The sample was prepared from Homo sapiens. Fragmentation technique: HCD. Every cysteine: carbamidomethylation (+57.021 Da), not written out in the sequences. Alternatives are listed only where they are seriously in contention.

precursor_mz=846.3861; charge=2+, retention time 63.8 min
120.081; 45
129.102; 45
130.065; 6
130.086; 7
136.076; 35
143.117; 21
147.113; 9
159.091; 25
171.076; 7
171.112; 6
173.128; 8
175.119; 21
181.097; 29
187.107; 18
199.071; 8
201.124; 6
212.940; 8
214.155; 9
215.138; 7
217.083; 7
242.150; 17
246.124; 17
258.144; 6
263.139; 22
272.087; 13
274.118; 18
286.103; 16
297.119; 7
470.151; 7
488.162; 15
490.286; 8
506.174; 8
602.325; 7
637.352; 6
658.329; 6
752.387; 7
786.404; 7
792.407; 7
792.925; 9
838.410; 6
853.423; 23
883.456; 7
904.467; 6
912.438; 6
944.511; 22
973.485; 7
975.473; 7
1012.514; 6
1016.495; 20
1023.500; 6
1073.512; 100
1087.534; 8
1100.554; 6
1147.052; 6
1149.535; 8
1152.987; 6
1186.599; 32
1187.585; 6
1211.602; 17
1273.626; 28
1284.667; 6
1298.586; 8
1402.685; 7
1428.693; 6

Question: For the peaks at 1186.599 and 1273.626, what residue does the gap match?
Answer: The distance between the peaks is 87.027, which fits the residue mass of serine (S), 87.032.

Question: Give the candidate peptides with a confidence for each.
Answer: DSSESIGYTN(+0.98)FTLEK
Probability: 0.99

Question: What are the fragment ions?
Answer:
- imm. F, 120.081
- y1-18, 129.102
- y1-17, 130.086
- imm. Y, 136.076
- int. IG-28, 143.117
- y1, 147.113
- int. IG, 171.112
- int. SI-28, 173.128
- int. SE-18, 199.071
- int. SI, 201.124
- int. TL, 215.138
- int. SE, 217.083
- y2-18, 258.144
- b3-18, 272.087
- b5-18, 488.162
- y4, 490.286
- b5, 506.174
- y5, 637.352
- y6, 752.387
- y7, 853.423
- y8, 1016.495
- y9, 1073.512
- y10, 1186.599
- y11, 1273.626
- y12, 1402.685

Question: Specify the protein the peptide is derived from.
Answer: Collagen alpha-2(VI) chain (COL6A2, P12110), residues 621 to 635.

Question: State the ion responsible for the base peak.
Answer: At m/z 1073.512: y9, corresponding to the last 9 residues (GYTNFTLEK), charge 1+.

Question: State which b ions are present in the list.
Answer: b5.

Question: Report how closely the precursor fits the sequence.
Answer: Referenced to the computed m/z of 846.3860, the error is +0.2 ppm.